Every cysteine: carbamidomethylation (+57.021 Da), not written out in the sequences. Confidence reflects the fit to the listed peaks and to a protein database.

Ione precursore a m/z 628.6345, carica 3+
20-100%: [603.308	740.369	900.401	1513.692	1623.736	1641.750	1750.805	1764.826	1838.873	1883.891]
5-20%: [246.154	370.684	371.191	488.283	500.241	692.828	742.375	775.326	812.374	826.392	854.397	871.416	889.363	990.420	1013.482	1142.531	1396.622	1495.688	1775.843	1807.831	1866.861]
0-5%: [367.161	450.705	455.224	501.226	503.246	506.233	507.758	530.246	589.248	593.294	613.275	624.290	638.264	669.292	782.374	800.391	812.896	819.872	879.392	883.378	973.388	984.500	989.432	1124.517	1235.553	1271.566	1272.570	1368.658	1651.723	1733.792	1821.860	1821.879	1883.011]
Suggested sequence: K[+114.0317]QELEEICHDLEAR - 90%
Modifications: glutarylation on K1
Elemental formula: C78H126N22O30S
Calculated mass: 1882.8731 Da
Mass error: +4.5 ppm
Share of listed intensity explained: 60%
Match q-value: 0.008
Species: Mus musculus
Precursor neutral mass: 1882.882 Da
Residues whose order the peaks leave open: L11-E12, A13-R14
Fragment ions: 246.154 (y2) | 488.283 (y4) | 603.308 (y5) | 740.369 (y6) | 370.684 (y6²⁺) | 900.401 (y7) | 450.705 (y7²⁺) | 1013.482 (y8) | 1142.531 (y9) | 1271.566 (y10) | 692.828 (y11²⁺) | 1513.692 (y12) | 1641.750 (y13) | 371.191 (b2) | 500.241 (b3) | 742.375 (b5) | 871.416 (b6) | 984.500 (b7) | 1396.622 (b10) | 819.872 (b12²⁺) | 883.378 (y7-NH3) | 1124.517 (y9-H2O) | 1495.688 (y12-H2O) | 1623.736 (y13-H2O) | 812.374 (y13-H2O²⁺) | 1883.891 (p)

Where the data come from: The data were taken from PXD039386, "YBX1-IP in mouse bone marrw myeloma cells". Sample organism: Mus musculus. The digestion used trypsin. Instrument: Q Exactive HF; fragmentation: CID.